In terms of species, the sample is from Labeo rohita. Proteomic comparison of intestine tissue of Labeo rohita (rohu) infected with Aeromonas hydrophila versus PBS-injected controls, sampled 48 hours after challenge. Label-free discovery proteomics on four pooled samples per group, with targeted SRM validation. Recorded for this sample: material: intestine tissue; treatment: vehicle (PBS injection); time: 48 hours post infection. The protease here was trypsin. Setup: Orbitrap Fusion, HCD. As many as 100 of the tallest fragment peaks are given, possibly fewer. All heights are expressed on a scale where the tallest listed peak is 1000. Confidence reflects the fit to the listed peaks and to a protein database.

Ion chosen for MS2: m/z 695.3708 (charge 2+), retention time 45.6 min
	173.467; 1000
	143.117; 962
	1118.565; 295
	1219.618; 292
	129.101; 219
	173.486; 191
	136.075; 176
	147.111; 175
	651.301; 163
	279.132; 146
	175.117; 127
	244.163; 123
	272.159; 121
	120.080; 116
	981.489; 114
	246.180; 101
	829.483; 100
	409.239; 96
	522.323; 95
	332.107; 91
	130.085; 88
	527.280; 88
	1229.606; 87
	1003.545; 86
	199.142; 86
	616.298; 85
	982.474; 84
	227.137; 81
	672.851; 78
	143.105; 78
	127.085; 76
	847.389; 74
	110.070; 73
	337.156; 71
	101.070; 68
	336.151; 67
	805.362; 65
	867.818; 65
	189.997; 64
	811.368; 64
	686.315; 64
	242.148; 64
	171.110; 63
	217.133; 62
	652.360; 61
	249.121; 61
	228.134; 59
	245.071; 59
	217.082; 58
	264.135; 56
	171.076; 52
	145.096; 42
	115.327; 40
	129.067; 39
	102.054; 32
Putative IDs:
* [Carbamidomethyl]-ITDSSGHILYVK (confidence 80%)
Matched peaks: 110.070 imm(H); 129.101 y1-H2O; 130.085 y1-NH3; 136.075 imm(Y); 143.117 a1; 147.111 y1; 171.110 b1; 244.163 a2; 246.180 y2; 272.159 b2; 409.239 y3; 522.323 y4; 829.483 y7; 981.489 b9; 1003.545 y9; 1118.565 y10; 1219.618 y11